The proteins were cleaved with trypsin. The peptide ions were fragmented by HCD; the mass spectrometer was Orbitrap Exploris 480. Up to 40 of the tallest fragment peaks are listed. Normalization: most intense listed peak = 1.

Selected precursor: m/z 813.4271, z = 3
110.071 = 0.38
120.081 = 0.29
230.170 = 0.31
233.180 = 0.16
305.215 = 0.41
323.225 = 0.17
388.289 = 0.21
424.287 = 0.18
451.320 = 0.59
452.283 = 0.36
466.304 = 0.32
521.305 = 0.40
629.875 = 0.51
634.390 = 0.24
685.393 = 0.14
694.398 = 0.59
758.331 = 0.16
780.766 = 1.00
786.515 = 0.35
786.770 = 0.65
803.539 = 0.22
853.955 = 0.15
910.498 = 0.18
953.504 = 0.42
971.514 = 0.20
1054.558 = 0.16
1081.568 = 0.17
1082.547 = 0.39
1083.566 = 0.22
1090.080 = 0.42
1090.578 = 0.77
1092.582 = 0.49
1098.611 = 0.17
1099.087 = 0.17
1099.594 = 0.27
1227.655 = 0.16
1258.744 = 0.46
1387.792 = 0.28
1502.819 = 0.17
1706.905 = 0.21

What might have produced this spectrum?
- (tmtpro)-FS(ph)LGFDEPTEQPVRK(tmtpro) (almost certain)

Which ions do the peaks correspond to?
m/z 120.081: immonium F
m/z 305.215: whole tag
m/z 424.287: a1
m/z 451.320: y1
m/z 452.283: b1
m/z 466.304: y5^2
m/z 521.305: b2-98
m/z 629.875: y8^2
m/z 634.390: b3-98
m/z 685.393: y9-18^2
m/z 694.398: y9^2
m/z 780.766: p-98^3
m/z 786.515: y4-17
m/z 803.539: y4
m/z 853.955: y12^2
m/z 910.498: y13^2
m/z 953.504: b6-98
m/z 1082.547: b7-98
m/z 1258.744: y8
m/z 1387.792: y9
m/z 1502.819: y10
m/z 1706.905: y12

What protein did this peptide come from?
Jupiter microtubule associated homolog 1 (JPT1, Q9UK76), residues 30 to 44.

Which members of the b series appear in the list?
b1.

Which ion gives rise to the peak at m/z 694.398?
The peak at m/z 694.398 is the ion y9^2, which here means the last 9 residues (EPTEQPVRK), charge 2+.